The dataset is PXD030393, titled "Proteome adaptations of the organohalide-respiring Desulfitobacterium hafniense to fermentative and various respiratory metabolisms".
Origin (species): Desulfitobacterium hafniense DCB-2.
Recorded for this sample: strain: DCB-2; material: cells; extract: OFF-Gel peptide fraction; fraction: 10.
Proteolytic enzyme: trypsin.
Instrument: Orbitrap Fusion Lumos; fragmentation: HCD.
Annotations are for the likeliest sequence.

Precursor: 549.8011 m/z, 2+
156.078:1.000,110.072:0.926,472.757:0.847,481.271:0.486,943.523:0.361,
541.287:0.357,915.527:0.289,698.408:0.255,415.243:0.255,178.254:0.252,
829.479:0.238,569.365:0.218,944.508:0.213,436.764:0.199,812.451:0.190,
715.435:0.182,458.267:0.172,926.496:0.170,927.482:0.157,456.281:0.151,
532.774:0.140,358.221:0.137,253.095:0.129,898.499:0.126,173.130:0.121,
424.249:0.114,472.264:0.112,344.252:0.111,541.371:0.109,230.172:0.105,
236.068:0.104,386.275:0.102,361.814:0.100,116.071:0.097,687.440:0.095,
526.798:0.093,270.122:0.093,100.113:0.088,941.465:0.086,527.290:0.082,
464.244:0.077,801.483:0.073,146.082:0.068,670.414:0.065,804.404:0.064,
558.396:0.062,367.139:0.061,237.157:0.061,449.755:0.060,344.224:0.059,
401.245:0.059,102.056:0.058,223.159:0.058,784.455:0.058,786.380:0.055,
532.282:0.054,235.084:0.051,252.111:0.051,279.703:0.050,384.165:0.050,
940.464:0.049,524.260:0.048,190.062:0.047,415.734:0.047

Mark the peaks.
{"y1": 156.078, "y2": 270.122, "y3": 384.165, "b1": 386.275, "b4": 715.435, "b4^2": 358.221, "b5": 829.479, "b5^2": 415.243, "b6": 943.523, "b6^2": 472.264, "y2-H2O": 252.111, "y2-NH3": 253.095, "y3-NH3": 367.139, "b2-NH3": 456.281, "b3-NH3": 569.365, "b4-NH3": 698.408, "b5-NH3": 812.451, "b6-NH3": 926.496, "a3": 558.396, "a4": 687.440, "a5": 801.483, "a6": 915.527, "precursor-NH3^2": 541.287, "immonium E": 102.056, "immonium H": 110.072, "cleaved tag": 230.172}

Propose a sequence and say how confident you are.
1. (+229.16)-RSLENNH (highly likely, 90%)

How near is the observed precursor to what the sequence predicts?
Calculated m/z 549.7963 implies an error of +8.7 ppm.

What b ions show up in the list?
b1, b4, b5 and b6.